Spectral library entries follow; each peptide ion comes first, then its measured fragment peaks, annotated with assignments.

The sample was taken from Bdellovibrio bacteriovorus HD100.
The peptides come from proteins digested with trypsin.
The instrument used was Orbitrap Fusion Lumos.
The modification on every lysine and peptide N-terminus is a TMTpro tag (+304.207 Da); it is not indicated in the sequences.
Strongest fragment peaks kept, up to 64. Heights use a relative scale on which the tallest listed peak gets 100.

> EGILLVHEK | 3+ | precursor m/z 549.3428
-----
productMz 110.071, rel 28, ion immonium H
productMz 209.140, rel 2, ion int VH-CO
productMz 226.822, rel 17
productMz 230.169, rel 3
productMz 232.177, rel 2
productMz 233.180, rel 2
productMz 237.134, rel 3, ion int VH
productMz 239.113, rel 3, ion int HE-CO
productMz 249.098, rel 2, ion int HE-H2O
productMz 267.108, rel 8, ion int HE
productMz 285.119, rel 2
productMz 305.214, rel 6, ion intact tag
productMz 338.182, rel 3
productMz 341.203, rel 3
productMz 358.713, rel 2
productMz 359.214, rel 50, ion y3²⁺
productMz 366.177, rel 2, ion int VHE
productMz 388.288, rel 3
productMz 397.281, rel 1, ion int GILL
productMz 406.262, rel 1, ion a1
productMz 408.748, rel 5, ion y4²⁺
productMz 415.769, rel 2
productMz 434.257, rel 8, ion b1
productMz 450.319, rel 2
productMz 451.320, rel 40, ion y1
productMz 465.290, rel 2, ion y5²⁺
productMz 491.278, rel 20, ion b2
productMz 533.831, rel 3, ion b7²⁺
productMz 556.283, rel 4
productMz 557.283, rel 7
productMz 562.352, rel 5, ion y2-H2O
productMz 576.367, rel 12, ion a3
productMz 580.362, rel 61, ion y2
productMz 598.352, rel 4, ion b8²⁺
productMz 603.359, rel 4
productMz 604.362, rel 70, ion b3
productMz 606.885, rel 2, ion y8²⁺
productMz 656.352, rel 1
productMz 670.391, rel 1
productMz 681.402, rel 1
productMz 689.451, rel 5, ion a4
productMz 699.411, rel 2, ion y3-H2O
productMz 716.442, rel 5
productMz 717.442, rel 100, ion b4
productMz 734.431, rel 3
productMz 742.942, rel 8
productMz 743.441, rel 15
productMz 745.951, rel 6
productMz 802.536, rel 4, ion a5
productMz 816.489, rel 14, ion y4
productMz 829.529, rel 3
productMz 830.529, rel 59, ion b5
productMz 901.605, rel 3, ion a6
productMz 906.518, rel 1
productMz 929.595, rel 26, ion b6
productMz 936.536, rel 2
productMz 938.538, rel 3
productMz 940.541, rel 4
productMz 942.549, rel 9
productMz 1042.656, rel 2, ion y6
productMz 1323.738, rel 2
productMz 1325.741, rel 4
productMz 1331.766, rel 2
productMz 1335.777, rel 1
-----
Match probability: 0.99

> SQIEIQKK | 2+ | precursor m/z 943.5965
-----
productMz 226.816, rel 70
productMz 226.832, rel 23
productMz 230.170, rel 21
productMz 233.179, rel 11
productMz 242.977, rel 8
productMz 243.408, rel 9
productMz 327.215, rel 7
productMz 392.246, rel 11, ion b1
productMz 451.318, rel 32, ion y1
productMz 520.304, rel 15, ion b2
productMz 562.793, rel 7
productMz 587.993, rel 9
productMz 633.386, rel 13, ion b3
productMz 718.436, rel 16, ion b7²⁺
productMz 735.445, rel 7
productMz 745.420, rel 14
productMz 762.429, rel 25, ion b4
productMz 791.496, rel 10
productMz 875.515, rel 12, ion b5
productMz 875.979, rel 8
productMz 883.622, rel 25, ion y2
productMz 935.083, rel 12, ion precursor-NH3²⁺
productMz 1003.575, rel 17, ion b6
productMz 1011.677, rel 26, ion y3
productMz 1124.766, rel 23, ion y4
productMz 1253.801, rel 16, ion y5
productMz 1435.871, rel 9, ion b7
productMz 1581.989, rel 11
productMz 1655.018, rel 11
productMz 1657.015, rel 14
productMz 1676.693, rel 8
productMz 1725.047, rel 62
productMz 1726.050, rel 100
productMz 1729.058, rel 81
productMz 1730.082, rel 11
productMz 1731.061, rel 61
productMz 1835.708, rel 8
-----
Match probability: 0.99

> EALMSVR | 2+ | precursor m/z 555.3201
-----
productMz 175.119, rel 23, ion y1
productMz 201.069, rel 2
productMz 226.811, rel 1
productMz 226.822, rel 13
productMz 230.170, rel 4
productMz 233.180, rel 1
productMz 243.420, rel 1
productMz 257.161, rel 5, ion y2-NH3
productMz 273.121, rel 2
productMz 274.187, rel 4, ion y2
productMz 305.214, rel 4, ion intact tag
productMz 326.181, rel 2
productMz 332.164, rel 1, ion int LMS
productMz 344.192, rel 6, ion y3-NH3
productMz 348.167, rel 1
productMz 361.219, rel 4, ion y3
productMz 374.155, rel 2
productMz 375.212, rel 1
productMz 376.163, rel 2
productMz 388.287, rel 2
productMz 409.722, rel 2
productMz 418.727, rel 2
productMz 433.257, rel 2
productMz 434.257, rel 10, ion b1
productMz 463.257, rel 3
productMz 475.234, rel 3, ion y4-NH3
productMz 477.254, rel 8
productMz 477.295, rel 2, ion a2
productMz 492.258, rel 3, ion y4
productMz 498.774, rel 3
productMz 505.294, rel 15, ion b2
productMz 508.863, rel 1
productMz 546.316, rel 5, ion precursor-H2O²⁺
productMz 567.289, rel 2
productMz 568.282, rel 1
productMz 588.318, rel 1, ion y5-NH3
productMz 589.281, rel 2
productMz 590.383, rel 4, ion a3
productMz 605.343, rel 4, ion y5
productMz 618.283, rel 1
productMz 618.378, rel 30, ion b3
productMz 659.355, rel 2, ion y6-NH3
productMz 676.311, rel 2
productMz 676.380, rel 24, ion y6
productMz 721.427, rel 1, ion a4
productMz 730.348, rel 1
productMz 749.418, rel 17, ion b4
productMz 805.423, rel 3
productMz 808.458, rel 2, ion a5
productMz 818.440, rel 11, ion b5-H2O
productMz 836.450, rel 17, ion b5
productMz 859.428, rel 1
productMz 877.453, rel 5
productMz 880.465, rel 7
productMz 892.475, rel 1
productMz 931.471, rel 13
productMz 935.478, rel 9
productMz 948.493, rel 69
productMz 949.494, rel 99
productMz 952.504, rel 100
productMz 954.511, rel 65
productMz 980.497, rel 10
-----
Match probability: 0.99

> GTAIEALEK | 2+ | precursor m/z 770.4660
-----
productMz 226.825, rel 74
productMz 230.170, rel 31
productMz 233.181, rel 9
productMz 305.213, rel 19, ion intact tag
productMz 362.235, rel 10, ion b1
productMz 388.286, rel 8
productMz 404.735, rel 16
productMz 451.319, rel 55, ion y1
productMz 463.283, rel 14, ion b2
productMz 506.325, rel 12, ion a3
productMz 534.321, rel 34, ion b3
productMz 580.364, rel 37, ion y2
productMz 619.411, rel 10, ion a4
productMz 642.408, rel 13
productMz 643.409, rel 14
productMz 647.404, rel 43, ion b4
productMz 656.384, rel 7
productMz 670.401, rel 10
productMz 671.405, rel 27
productMz 693.447, rel 26, ion y3
productMz 745.433, rel 8
productMz 745.506, rel 9
productMz 761.462, rel 18, ion precursor-H2O²⁺
productMz 764.480, rel 36, ion y4
productMz 776.446, rel 47, ion b5
productMz 781.509, rel 7
productMz 847.484, rel 54, ion b6
productMz 893.525, rel 26, ion y5
productMz 914.777, rel 8
productMz 932.573, rel 9, ion a7
productMz 960.566, rel 39, ion b7
productMz 1006.607, rel 20, ion y6
productMz 1089.612, rel 33, ion b8
productMz 1107.612, rel 8
productMz 1131.589, rel 10
productMz 1202.607, rel 8
productMz 1235.714, rel 8
productMz 1307.748, rel 8
productMz 1310.757, rel 11
productMz 1364.786, rel 16
productMz 1378.788, rel 70
productMz 1379.786, rel 100
productMz 1382.795, rel 77
productMz 1384.803, rel 71
-----
Match probability: 0.99